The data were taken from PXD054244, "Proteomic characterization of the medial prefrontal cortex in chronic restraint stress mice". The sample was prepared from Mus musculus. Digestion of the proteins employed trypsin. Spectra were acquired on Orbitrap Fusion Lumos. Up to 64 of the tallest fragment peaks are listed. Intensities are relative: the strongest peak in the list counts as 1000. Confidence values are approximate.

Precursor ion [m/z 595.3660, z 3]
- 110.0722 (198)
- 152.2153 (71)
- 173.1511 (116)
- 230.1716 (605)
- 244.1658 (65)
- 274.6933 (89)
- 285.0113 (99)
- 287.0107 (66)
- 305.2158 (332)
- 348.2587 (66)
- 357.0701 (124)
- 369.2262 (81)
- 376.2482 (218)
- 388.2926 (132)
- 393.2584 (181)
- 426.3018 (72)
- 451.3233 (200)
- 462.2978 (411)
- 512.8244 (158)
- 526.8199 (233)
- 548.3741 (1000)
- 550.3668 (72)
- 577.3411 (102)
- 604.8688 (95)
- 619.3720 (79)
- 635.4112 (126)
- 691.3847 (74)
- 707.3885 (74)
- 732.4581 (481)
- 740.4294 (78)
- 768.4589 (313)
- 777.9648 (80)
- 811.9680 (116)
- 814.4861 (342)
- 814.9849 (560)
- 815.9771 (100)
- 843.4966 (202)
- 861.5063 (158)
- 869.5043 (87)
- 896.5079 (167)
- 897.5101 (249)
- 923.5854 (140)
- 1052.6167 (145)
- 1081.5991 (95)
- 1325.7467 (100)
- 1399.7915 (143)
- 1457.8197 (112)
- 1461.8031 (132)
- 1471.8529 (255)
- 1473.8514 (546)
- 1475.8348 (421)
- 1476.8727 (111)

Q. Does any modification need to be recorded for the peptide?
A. Yes, list a TMTpro tag on the N-terminus, a TMTpro tag on K2 and a TMTpro tag on K8.

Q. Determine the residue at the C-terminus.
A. Lysine [K].

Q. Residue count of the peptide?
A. Number of residues: 8.

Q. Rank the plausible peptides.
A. [TMTpro]-AK[TMTpro]DEPSPK[TMTpro] (99%)

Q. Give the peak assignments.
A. [(548.3741, "y2"), (732.4581, "y4"), (462.2978, "b3^2"), (305.2158, "cleaved tag"), (526.8199, "b4^2"), (376.2482, "b1"), (843.4966, "y5-H2O"), (451.3233, "y1"), (861.5063, "y5"), (1052.6167, "b4"), (923.5854, "b3"), (635.4112, "y3"), (274.6933, "y2^2"), (348.2587, "a1")]

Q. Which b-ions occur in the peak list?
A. b1, b3 and b4.

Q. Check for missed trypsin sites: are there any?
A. It contains 1, located after K2.

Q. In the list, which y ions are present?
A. y1, y2, y3, y4 and y5.